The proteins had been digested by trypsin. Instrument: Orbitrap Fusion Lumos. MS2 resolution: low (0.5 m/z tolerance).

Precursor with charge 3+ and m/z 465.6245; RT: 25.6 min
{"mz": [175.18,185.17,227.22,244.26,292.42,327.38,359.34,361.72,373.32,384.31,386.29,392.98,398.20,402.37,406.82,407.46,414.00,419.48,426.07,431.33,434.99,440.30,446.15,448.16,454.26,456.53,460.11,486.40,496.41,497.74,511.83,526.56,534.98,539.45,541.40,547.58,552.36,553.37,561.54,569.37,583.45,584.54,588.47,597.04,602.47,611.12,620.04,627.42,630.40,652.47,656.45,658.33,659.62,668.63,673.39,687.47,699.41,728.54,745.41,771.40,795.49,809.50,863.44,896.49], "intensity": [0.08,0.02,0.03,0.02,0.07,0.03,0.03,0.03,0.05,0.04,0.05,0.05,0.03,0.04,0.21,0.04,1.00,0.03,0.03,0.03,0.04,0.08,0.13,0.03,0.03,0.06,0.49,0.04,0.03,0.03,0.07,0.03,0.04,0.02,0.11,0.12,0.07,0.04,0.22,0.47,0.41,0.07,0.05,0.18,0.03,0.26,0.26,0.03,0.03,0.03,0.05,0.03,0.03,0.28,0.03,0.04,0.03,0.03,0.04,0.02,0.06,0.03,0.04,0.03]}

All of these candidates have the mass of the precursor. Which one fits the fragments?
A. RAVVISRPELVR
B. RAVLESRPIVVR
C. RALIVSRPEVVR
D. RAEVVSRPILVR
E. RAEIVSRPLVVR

B
The b and y ion matches total 10 for A, 16 for B, 10 for C, 8 for D and 14 for E.

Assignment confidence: confident
Annotated peaks: 175.18: y1, 327.38: b3, 373.32: y3, 406.82: b7++, 414.00: y7++, 440.30: b4, 486.40: y4, 511.83: b9++, 534.98: y9++, 541.40: a5, 561.54: b10++, 569.37: b5, 583.45: y5, 611.12: b11++ or y11-H2O++, 620.04: y11++, 656.45: b6